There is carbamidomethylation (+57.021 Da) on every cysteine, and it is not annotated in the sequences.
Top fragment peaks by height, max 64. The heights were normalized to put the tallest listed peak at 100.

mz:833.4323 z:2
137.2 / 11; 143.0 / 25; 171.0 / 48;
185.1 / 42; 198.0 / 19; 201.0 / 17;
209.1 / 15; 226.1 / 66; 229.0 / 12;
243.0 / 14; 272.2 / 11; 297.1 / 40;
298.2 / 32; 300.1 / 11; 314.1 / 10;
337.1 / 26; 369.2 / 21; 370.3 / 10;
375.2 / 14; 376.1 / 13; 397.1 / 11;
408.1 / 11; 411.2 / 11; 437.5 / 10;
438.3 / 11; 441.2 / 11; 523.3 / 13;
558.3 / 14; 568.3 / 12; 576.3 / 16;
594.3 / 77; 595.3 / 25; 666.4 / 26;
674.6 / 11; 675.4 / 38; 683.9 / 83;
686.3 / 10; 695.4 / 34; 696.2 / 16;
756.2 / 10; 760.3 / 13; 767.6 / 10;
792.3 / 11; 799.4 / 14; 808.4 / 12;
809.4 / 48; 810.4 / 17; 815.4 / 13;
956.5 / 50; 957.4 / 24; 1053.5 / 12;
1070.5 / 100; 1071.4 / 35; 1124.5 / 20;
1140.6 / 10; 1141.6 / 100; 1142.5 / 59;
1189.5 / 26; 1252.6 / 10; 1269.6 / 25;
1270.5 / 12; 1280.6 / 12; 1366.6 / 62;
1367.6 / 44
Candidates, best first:
  VAEPQANFNTPQALR(+10.01)	0.99
Precursor error: -0.6 ppm
Matched intensity: 65%
Bonds covered: 11 of 14
Protein match: YY1-associated protein 1 (YY1AP1, Q9H869)
Protein positions: 94-108
Organism: Homo sapiens
Precursor neutral mass: 1664.850 Da
Stretches of unproven order: V1-A2, P11-Q12, A13-L14
Peak labels:
137.2 / 11 (unassigned); 143.0 / 25 (a2); 171.0 / 48 (b2);
185.1 / 42 (y1); 198.0 / 19 (unassigned); 201.0 / 17 (unassigned);
209.1 / 15 (unassigned); 226.1 / 66 (unassigned); 229.0 / 12 (unassigned);
243.0 / 14 (unassigned); 272.2 / 11 (a3); 297.1 / 40 (unassigned);
298.2 / 32 (unassigned); 300.1 / 11 (b3); 314.1 / 10 (unassigned);
337.1 / 26 (unassigned); 369.2 / 21 (y3); 370.3 / 10 (unassigned);
375.2 / 14 (unassigned); 376.1 / 13 (unassigned); 397.1 / 11 (b4);
408.1 / 11 (unassigned); 411.2 / 11 (unassigned); 437.5 / 10 (unassigned);
438.3 / 11 (unassigned); 441.2 / 11 (unassigned); 523.3 / 13 (unassigned);
558.3 / 14 (unassigned); 568.3 / 12 (a6); 576.3 / 16 (y5-H2O);
594.3 / 77 (y5); 595.3 / 25 (y5 13C); 666.4 / 26 (unassigned);
674.6 / 11 (unassigned); 675.4 / 38 (unassigned); 683.9 / 83 (y12++);
686.3 / 10 (unassigned); 695.4 / 34 (y6); 696.2 / 16 (y6 13C);
756.2 / 10 (unassigned); 760.3 / 13 (unassigned); 767.6 / 10 (unassigned);
792.3 / 11 (y7-NH3); 799.4 / 14 (unassigned); 808.4 / 12 (unassigned);
809.4 / 48 (y7); 810.4 / 17 (y7 13C); 815.4 / 13 (unassigned);
956.5 / 50 (y8); 957.4 / 24 (y8 13C); 1053.5 / 12 (y9-NH3);
1070.5 / 100 (y9); 1071.4 / 35 (y9 13C); 1124.5 / 20 (y10-NH3);
1140.6 / 10 (unassigned); 1141.6 / 100 (y10); 1142.5 / 59 (y10 13C);
1189.5 / 26 (unassigned); 1252.6 / 10 (y11-NH3); 1269.6 / 25 (y11);
1270.5 / 12 (y11 13C); 1280.6 / 12 (b12-NH3); 1366.6 / 62 (y12);
1367.6 / 44 (y12 13C)

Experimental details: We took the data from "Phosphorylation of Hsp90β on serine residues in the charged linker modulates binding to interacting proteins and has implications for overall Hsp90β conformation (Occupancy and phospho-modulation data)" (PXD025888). Source organism: Homo sapiens. Acquired on Orbitrap Fusion. MS2 resolution: low (0.5 m/z tolerance).